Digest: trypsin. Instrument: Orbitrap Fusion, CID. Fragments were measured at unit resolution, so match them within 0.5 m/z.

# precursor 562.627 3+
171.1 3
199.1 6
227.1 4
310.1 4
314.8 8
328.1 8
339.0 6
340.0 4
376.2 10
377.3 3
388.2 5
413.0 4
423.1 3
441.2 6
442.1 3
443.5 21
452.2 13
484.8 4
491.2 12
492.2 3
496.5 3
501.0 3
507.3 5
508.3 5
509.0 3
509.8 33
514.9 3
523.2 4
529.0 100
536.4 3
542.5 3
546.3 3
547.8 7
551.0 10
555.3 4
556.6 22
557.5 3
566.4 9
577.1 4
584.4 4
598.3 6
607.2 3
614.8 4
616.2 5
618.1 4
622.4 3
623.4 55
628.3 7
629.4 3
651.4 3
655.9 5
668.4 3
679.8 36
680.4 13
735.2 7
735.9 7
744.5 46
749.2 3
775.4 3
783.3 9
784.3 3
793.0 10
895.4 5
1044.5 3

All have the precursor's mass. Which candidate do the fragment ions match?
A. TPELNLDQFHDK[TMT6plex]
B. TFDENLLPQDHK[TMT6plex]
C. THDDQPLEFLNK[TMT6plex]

A. Ion types: b and y; matched: 21 for A, 6 for B and 6 for C.

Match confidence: confident
Fragment ions: y1 = 376.2, y2 = 491.2, y3 = 628.3, y4 = 775.4, y5²⁺ = 452.2, y6²⁺ = 509.8, y7²⁺ = 566.4, y8²⁺ = 623.4, y9²⁺ = 679.8, y10²⁺ = 744.5, y11²⁺ = 793.0, y11³⁺ = 529.0, b2 = 199.1, b3 = 328.1, b4 = 441.2, b5 = 555.3, b6 = 668.4, b7 = 783.3, b10²⁺ = 598.3, b11²⁺ = 655.9, b3-H2O = 310.1, b4-H2O = 423.1, a2 = 171.1, precursor-H2O³⁺ = 556.6, y1 M+1 = 377.3, y2 M+1 = 492.2, y3 M+1 = 629.4, b7 M+1 = 784.3